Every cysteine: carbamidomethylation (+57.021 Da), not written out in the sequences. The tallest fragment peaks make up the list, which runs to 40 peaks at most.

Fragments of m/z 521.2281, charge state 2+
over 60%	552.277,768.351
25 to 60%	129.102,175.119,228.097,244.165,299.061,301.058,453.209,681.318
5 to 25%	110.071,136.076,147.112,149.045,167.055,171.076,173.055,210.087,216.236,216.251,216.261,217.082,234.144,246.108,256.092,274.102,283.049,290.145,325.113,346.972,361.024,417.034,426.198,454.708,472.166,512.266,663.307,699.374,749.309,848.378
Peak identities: y1 +R 175.119 | y2 +D 290.145 | y3 +Y 453.209 | y4 +V 552.277 | y5 +E 681.318 | y6 +S 768.351 | b2 +DG 173.055 | b3 +T 274.102 | y5-H2O 663.307 | y7-H2O++ 426.198 | y8-H2O++ 454.708 | b3-H2O 256.092 | b5-H2O 472.166 | a3 246.108 | internal SE 217.082 | Imm-Y 136.076
Putative peptide: DGTSEVYDR, probability 99%
Calculated mass: 1040.4411 Da
Share of listed intensity explained: 53%
Cleavages seen: 7 of 8
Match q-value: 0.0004
From protein: FAD-dependent pyridine nucleotide-disulphide oxidoreductase (NAMH_0806, B9L9A1)
Location: 253-261
Measured neutral mass: 1040.442 Da

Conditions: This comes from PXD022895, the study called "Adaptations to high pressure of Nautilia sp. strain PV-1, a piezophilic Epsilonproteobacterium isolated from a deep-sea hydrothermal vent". This sample is of Nautilia sp. PV-1 origin. The sample: strain: PV-1; material: cells; genome: NZ_CP026530. Cleaved with trypsin. These spectra were measured on Q Exactive HF.